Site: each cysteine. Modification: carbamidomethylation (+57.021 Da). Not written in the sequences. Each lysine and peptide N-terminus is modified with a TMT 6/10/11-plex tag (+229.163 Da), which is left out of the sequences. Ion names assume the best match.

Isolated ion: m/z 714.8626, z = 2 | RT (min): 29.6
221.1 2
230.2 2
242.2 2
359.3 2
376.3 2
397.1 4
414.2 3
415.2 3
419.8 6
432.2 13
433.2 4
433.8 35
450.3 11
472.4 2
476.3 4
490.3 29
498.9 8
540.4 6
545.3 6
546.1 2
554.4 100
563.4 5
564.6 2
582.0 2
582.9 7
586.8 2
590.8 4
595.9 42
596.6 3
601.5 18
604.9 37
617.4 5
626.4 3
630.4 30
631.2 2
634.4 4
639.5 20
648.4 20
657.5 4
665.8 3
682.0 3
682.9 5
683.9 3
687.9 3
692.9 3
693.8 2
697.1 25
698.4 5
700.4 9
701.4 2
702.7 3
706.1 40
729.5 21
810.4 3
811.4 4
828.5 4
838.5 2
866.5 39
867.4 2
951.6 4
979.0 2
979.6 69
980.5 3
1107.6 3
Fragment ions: [(221.1, "y2"), (359.3, "b1"), (432.2, "y4-H2O"), (433.8, "b5 2+"), (450.3, "y4"), (472.4, "b2"), (490.3, "b6 2+"), (545.3, "y5-H2O"), (554.4, "b7 2+"), (563.4, "y5"), (601.5, "b3"), (604.9, "b8 2+"), (639.5, "b9-H2O 2+"), (648.4, "b9 2+"), (700.4, "y6"), (706.1, "p-H2O 2+"), (729.5, "b4"), (810.4, "y7-H2O"), (811.4, "y7-NH3"), (828.5, "y7"), (838.5, "a5"), (866.5, "b5"), (867.4, "b5 isotope"), (951.6, "a6"), (979.6, "b6"), (980.5, "b6 isotope"), (1107.6, "b7")]
Call: ELEQHIQTSD
Estimated probability: 99%
Monoisotopic mass: 1427.7095 Da
Precursor mass error: +0.8 ppm
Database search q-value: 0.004
Protein's organism: Homo sapiens
Neutral mass: 1427.711 Da
Order taken from the database: none

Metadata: Biological source: Homo sapiens. Sample details: run type: fraction series; strain: Jurkat; material: cells; health: T-cell acute lymphoblastic leukemia cell line; time: 4 hours; tmt channels: vehicle (DMSO) x3, ALV1 1 µM, ALV2 1 µM; fraction: 23. Cleaved with trypsin. Peptides were fragmented with CID and the spectra were recorded on Orbitrap Fusion Lumos. Fragment masses are of low resolution, good to about 0.5 m/z.